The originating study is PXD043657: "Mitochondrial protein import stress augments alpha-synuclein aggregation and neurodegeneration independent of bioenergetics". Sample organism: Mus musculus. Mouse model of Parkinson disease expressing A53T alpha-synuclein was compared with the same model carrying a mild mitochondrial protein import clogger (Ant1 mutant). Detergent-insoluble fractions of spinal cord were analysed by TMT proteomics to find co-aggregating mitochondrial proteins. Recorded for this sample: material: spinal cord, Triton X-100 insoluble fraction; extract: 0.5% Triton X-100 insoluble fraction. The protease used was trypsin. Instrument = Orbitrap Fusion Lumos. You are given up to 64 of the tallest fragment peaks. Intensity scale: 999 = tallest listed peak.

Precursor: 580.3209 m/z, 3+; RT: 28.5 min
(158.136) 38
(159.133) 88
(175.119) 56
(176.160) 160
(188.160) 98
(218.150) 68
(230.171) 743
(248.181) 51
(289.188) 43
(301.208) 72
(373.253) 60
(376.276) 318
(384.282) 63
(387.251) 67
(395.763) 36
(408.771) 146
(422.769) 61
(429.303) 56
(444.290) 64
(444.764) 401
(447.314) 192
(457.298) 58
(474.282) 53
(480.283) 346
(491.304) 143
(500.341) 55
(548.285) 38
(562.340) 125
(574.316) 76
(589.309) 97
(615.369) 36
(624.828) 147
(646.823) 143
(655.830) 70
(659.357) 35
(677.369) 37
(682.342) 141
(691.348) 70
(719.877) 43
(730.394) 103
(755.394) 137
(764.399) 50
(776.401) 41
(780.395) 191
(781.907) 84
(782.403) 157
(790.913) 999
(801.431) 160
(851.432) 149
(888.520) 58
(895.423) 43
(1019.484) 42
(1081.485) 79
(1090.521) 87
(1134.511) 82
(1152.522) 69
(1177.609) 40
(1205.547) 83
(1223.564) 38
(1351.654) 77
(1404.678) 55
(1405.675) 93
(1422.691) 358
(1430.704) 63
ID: (tmt)-K(tmt)ADDSSE(cam)DK(tmt)
Match confidence: 0.65
Could also be: (tmt)-K(tmt)ADSDSE(cam)DK(tmt) 0.05
The peaks leave doubt about the order of one residue pair.
Neutral mass: 1737.941 Da
Assigned peaks (first sequence): 376.276 is y1, 491.304 is y2, 677.369 is y3, 764.399 is y4, 851.432 is y5, 1081.485 is y7, 1152.522 is y8, 387.251 is b3(2+), 888.520 is b4, 444.764 is b4(2+), 624.828 is b7(2+), 682.342 is b8(2+), 474.282 is y2-NH3, 659.357 is y3-H2O, 1134.511 is y8-H2O, 574.316 is p-H2O(3+), 230.171 is whole tag